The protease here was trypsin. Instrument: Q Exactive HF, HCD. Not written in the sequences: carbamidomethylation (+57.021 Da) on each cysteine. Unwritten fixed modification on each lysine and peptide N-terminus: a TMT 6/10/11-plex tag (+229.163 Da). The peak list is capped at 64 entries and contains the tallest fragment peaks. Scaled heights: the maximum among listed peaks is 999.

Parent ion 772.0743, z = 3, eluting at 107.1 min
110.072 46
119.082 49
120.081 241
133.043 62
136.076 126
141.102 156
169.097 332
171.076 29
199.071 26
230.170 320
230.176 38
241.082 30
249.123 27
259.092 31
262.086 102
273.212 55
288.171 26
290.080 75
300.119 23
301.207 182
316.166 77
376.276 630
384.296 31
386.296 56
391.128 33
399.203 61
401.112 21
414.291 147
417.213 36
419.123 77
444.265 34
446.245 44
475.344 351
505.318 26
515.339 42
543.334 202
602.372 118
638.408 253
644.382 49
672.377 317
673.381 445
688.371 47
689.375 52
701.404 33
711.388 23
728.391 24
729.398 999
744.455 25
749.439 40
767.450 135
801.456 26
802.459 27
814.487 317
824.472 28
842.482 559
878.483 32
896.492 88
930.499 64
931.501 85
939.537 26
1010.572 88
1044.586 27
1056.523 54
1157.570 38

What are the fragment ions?
y1 +K (376.276), y2 +V (475.344), y3 +Y (638.408), y4 +E (767.450), y5 +E (896.492), y6 +C (1056.523), y7 +T (1157.570), b1 +A (301.207), b2 +I (414.291), b3 +E (543.334), b4 +E (672.377), b5 +G (729.398), b6 +I (842.482), b7 +P (939.537), b8 +A (1010.572), y4-H2O (749.439), y5-H2O (878.483), b5-H2O (711.388), b6-H2O (824.472), a1 (273.212), a2 (386.296), a3 (515.339), a4 (644.382), a5 (701.404), a6 (814.487), internal PA-CO (141.102), internal PA (169.097), internal EE-H2O (241.082), internal FT (249.123), internal EE (259.092), internal TC (262.086), internal CE (290.080), internal PAF (316.166), internal TCE (391.128), internal CEE-H2O (401.112), internal PAFT (417.213), internal CEE (419.123), imm F (120.081), imm C(cam) (133.043), imm Y (136.076), cleaved tag (230.170)

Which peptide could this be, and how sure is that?
AIEEGIPAFTCEEYVK
Probability correct: 99%

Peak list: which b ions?
b1, b2, b3, b4, b5, b6, b7 and b8.

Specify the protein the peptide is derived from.
Exosome complex exonuclease RRP44 (DIS3, Q9Y2L1), residues 184 to 199.

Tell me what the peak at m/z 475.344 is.
The peak at m/z 475.344 is the ion y2, which here means the last 2 residues (VK), charge 1+.